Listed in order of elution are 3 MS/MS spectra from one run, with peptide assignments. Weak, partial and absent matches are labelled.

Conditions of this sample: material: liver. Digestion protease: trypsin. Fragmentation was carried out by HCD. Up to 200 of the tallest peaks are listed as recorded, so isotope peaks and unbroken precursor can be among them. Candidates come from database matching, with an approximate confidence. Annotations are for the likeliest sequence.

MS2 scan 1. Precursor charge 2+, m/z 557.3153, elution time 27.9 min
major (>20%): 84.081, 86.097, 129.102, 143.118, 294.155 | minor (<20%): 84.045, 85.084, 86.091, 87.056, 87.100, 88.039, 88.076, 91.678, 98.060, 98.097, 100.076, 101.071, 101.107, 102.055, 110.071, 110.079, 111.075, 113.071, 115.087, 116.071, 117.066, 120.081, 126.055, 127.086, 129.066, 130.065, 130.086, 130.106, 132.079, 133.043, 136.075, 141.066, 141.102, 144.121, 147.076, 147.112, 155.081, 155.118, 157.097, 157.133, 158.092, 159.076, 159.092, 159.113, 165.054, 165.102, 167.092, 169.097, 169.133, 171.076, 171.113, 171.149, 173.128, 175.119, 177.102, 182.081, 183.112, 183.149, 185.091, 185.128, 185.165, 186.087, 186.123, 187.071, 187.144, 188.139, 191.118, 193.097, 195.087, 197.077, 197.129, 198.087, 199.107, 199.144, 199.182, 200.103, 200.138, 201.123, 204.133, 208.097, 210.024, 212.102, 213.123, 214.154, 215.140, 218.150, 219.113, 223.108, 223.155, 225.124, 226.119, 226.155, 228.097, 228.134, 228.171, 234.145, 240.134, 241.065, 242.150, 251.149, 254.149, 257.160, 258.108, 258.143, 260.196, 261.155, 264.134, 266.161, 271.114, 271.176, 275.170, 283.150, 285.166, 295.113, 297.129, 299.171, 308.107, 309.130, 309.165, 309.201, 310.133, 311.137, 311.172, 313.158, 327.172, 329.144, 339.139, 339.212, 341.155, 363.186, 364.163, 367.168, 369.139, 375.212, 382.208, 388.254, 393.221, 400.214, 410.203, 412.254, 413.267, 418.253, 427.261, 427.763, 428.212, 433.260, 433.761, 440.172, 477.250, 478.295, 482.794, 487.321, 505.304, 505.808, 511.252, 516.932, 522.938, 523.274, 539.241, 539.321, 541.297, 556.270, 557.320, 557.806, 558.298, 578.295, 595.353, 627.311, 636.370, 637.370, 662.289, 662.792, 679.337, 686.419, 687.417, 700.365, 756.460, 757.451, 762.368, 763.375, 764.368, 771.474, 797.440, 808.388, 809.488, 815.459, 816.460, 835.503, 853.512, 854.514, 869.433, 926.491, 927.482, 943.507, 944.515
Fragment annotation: 129.102 y1-H2O, 143.118 a1, 86.097 L/I immonium, 84.081 K-NH3 immonium, 147.112 y1, 101.071 Q immonium, 84.045 E-H2O immonium, 299.171 b2, 130.086 y1-NH3, 815.459 y8, 388.254 y3, 258.143 y2-NH3, 926.491 y9-NH3, 686.419 y7, 275.170 y2, 102.055 E immonium, 144.121 a1 13C, 428.212 b3, 242.150 internal-AAV, 816.460 y8 13C, 130.106 y1-H2O 13C, 257.160 y2-H2O, 627.311 b6, 271.176 a2, 410.203 b3-H2O, 539.241 b5-NH3, 87.100 L/I immonium 13C, 487.321 y4, 329.144 internal-EGAA, 200.103 internal-GAA, 258.108 internal-EGA, 171.113 b1, 101.107 K immonium, 687.417 y7 13C, 85.084 K-NH3 immonium 13C, 412.254 internal-AVLQ, 400.214 a3
ID: (cam)-IQEGAAVLQK
Reliability: moderate
Runners-up: n/a
Precursor neutral mass: 1112.616 Da

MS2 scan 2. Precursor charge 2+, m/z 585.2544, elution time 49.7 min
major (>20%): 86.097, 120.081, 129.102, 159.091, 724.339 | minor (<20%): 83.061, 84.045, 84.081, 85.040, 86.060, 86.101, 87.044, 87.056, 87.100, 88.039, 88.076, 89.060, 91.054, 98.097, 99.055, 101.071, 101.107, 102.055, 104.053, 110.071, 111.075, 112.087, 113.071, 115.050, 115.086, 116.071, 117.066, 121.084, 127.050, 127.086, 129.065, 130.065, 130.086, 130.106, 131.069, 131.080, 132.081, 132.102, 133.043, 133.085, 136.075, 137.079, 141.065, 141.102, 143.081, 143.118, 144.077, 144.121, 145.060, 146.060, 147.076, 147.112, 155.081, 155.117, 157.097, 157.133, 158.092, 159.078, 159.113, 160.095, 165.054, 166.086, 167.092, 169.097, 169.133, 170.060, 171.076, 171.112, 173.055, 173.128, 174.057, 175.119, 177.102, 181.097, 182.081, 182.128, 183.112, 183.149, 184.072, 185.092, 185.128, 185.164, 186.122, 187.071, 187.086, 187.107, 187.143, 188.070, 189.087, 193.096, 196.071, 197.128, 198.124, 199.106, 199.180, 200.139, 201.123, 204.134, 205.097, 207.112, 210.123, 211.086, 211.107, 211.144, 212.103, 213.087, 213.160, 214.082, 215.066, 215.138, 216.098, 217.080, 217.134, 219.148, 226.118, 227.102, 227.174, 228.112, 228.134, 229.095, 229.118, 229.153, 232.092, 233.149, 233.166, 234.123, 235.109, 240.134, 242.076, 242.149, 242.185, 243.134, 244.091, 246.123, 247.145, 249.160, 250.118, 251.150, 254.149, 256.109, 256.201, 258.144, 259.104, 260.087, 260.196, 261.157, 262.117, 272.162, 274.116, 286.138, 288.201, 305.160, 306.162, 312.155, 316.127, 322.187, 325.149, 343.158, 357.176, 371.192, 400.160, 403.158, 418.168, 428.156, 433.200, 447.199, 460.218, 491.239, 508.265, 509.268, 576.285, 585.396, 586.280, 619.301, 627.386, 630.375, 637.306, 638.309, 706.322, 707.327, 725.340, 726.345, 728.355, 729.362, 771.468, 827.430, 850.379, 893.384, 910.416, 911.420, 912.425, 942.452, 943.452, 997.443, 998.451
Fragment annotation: 159.091 W immonium, 120.081 F immonium, 724.339 y5, 175.119 y1, 725.340 y5 13C, 173.055 b2, 84.045 E-H2O immonium, 508.265 y3, 910.416 y6, 637.306 y4, 88.039 a1, 145.060 a2, 322.187 y2, 102.055 E immonium, 260.087 b3, 911.420 y6 13C, 160.095 W immonium 13C, 232.092 a3, 305.160 y2-NH3, 509.268 y3 13C, 638.309 y4 13C, 158.092 y1-NH3, 121.084 F immonium 13C, 242.076 b3-H2O, 997.443 y7, 112.087 R-NH3 immonium, 403.158 internal-WSE, 428.156 b4-H2O, 491.239 y3-NH3, 726.345 y5 13C2, 174.057 b2 13C, 998.451 y7 13C, 706.322 y5-H2O, 418.168 internal-GSWS, 447.199 y6-NH3(2+), 619.301 y4-H2O, 707.327 y5-H2O 13C, 912.425 y6 13C2, 306.162 y2-NH3 13C, 893.384 y6-NH3
ID: DGSWSEWFR
Reliability: very strong
Runners-up: n/a
Chemical formula: C54H68N14O16
Precursor error: +0.4 ppm
Bond coverage: 7 of 8
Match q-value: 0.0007
Precursor neutral mass: 1168.494 Da
Stretches of unproven order: D1-G2

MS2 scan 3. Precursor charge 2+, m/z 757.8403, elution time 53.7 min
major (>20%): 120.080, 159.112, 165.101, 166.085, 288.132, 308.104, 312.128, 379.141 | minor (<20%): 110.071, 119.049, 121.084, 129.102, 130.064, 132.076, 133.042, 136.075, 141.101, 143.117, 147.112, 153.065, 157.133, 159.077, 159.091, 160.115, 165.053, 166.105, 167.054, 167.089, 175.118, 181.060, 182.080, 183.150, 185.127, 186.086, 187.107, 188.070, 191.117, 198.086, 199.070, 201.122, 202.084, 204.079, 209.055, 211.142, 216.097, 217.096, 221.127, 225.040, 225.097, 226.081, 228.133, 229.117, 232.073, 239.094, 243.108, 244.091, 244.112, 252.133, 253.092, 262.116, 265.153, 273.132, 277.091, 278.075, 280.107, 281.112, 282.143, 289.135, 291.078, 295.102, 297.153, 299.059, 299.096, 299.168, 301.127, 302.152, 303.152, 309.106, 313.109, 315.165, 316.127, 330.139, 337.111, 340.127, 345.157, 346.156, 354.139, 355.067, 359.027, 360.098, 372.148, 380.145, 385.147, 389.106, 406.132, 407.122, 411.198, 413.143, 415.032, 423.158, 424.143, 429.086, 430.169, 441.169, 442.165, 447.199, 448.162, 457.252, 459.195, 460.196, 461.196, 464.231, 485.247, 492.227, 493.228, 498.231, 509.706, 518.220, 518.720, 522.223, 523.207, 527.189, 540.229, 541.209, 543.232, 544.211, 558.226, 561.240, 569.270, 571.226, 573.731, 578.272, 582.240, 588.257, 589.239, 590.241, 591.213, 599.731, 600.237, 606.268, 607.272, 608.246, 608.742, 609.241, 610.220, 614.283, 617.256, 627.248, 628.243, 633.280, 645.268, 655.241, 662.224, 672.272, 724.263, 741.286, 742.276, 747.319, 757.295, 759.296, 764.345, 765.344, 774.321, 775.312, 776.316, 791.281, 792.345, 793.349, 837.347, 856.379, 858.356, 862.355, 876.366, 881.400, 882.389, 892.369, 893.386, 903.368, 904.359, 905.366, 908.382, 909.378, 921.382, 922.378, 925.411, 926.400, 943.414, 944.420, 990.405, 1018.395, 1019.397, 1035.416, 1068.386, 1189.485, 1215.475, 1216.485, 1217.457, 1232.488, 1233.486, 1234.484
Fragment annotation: 120.080 F immonium, 379.141 b3, 308.104 b2, 166.085 y1, 312.128 internal-NQS-H2O, 159.091 W immonium, 265.153 y2, 606.268 b5, 792.345 b6, 775.312 b6-NH3, 492.227 b4, 430.169 internal-NWE, 345.157 internal-C(cam)AL, 904.359 b7-NH3, 280.107 a2, 589.239 b5-NH3, 380.145 b3 13C, 121.084 F immonium 13C, 921.382 b7, 464.231 a4, 133.042 C(cam) immonium, 459.195 internal-C(cam)ALN, 793.349 b6 13C, 299.168 internal-ALN, 776.316 b6-NH3 13C, 354.139 internal-ENQ-H2O, 330.139 internal-NQS, 309.106 b2 13C, 905.366 b7-NH3 13C, 558.226 internal-WENQ, 607.272 b5 13C, 1018.395 b8-NH3, 764.345 a6, 297.153 internal-QSV-H2O, 1233.486 b10-NH3, 544.211 internal-NWEN, 167.089 y1 13C, 372.148 internal-ENQ, 485.247 internal-ALNW, 493.228 b4 13C, 590.241 b5-NH3 13C, 765.344 a6 13C, 922.378 b7 13C, 315.165 internal-QSV, 578.272 a5, 1234.484 b10-NH3 13C, 893.386 a7, 281.112 a2 13C, 1019.397 b8-NH3 13C, 460.196 internal-C(cam)ALN 13C, 903.368 b7-H2O, 588.257 b5-H2O
ID: FC(cam)ALNWENQSVF
Reliability: very strong
Runners-up: n/a
Chemical formula: C69H95N17O20S
Precursor error: +0.0 ppm
Bond coverage: 8 of 11
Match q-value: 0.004
Precursor neutral mass: 1513.666 Da
Stretches of unproven order: F1-C2, N8-S10